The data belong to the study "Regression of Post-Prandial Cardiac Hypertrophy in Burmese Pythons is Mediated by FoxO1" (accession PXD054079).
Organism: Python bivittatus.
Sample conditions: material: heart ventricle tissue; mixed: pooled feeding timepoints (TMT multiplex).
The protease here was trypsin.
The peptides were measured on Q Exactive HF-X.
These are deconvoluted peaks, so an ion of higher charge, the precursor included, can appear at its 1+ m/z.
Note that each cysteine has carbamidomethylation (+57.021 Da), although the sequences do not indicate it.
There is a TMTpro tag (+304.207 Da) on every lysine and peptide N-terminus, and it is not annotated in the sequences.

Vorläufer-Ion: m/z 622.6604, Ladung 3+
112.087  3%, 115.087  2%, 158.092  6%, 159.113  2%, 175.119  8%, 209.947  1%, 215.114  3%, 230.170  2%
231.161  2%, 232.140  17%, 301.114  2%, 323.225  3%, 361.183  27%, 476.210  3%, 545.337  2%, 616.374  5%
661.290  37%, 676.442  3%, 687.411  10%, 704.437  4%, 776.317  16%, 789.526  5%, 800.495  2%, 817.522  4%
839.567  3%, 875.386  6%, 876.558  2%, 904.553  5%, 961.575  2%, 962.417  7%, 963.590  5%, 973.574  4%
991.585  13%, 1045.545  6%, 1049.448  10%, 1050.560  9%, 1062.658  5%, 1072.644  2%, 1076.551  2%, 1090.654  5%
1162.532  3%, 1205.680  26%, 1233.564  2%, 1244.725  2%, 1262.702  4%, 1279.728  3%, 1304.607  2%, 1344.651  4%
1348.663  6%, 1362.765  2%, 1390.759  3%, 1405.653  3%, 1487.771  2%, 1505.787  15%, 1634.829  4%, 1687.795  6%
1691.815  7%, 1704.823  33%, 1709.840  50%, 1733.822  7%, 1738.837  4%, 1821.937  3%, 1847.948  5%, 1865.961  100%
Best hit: RTAALSSVDGQDEGR (99%)
Cleavages seen: 14 of 14
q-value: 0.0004
From protein: Myosin-binding protein C, cardiac-type-like (LOC103067958, A0A9F2R9T7)
Protein positions: 282-296
Measured neutral mass: 1864.959 Da
Order not shown by the fragments: none
Interpreted peaks:
112.087  3% immonium R-17, 115.087  2% unassigned, 158.092  6% y1-17, 159.113  2% unassigned, 175.119  8% y1, 209.947  1% unassigned, 215.114  3% y2-17, 230.170  2% unassigned
231.161  2% b1^2, 232.140  17% y2, 301.114  2% internal DGQ, 323.225  3% unassigned, 361.183  27% y3, 476.210  3% y4, 545.337  2% b2-17, 616.374  5% b3-17
661.290  37% y6, 676.442  3% a4, 687.411  10% b4-17, 704.437  4% b4, 776.317  16% y7, 789.526  5% a5, 800.495  2% b5-17, 817.522  4% b5
839.567  3% unassigned, 875.386  6% y8, 876.558  2% a6, 904.553  5% b6, 961.575  2% unassigned, 962.417  7% y9, 963.590  5% a7, 973.574  4% b7-18
991.585  13% b7, 1045.545  6% unassigned, 1049.448  10% y10, 1050.560  9% unassigned, 1062.658  5% a8, 1072.644  2% b8-18, 1076.551  2% unassigned, 1090.654  5% b8
1162.532  3% y11, 1205.680  26% b9, 1233.564  2% y12, 1244.725  2% unassigned, 1262.702  4% b10, 1279.728  3% unassigned, 1304.607  2% y13, 1344.651  4% unassigned
1348.663  6% unassigned, 1362.765  2% a11, 1390.759  3% b11, 1405.653  3% y14, 1487.771  2% b12-18, 1505.787  15% b12, 1634.829  4% b13, 1687.795  6% unassigned
1691.815  7% unassigned, 1704.823  33% unassigned, 1709.840  50% unassigned, 1733.822  7% unassigned, 1738.837  4% unassigned, 1821.937  3% unassigned, 1847.948  5% unassigned, 1865.961  100% precursor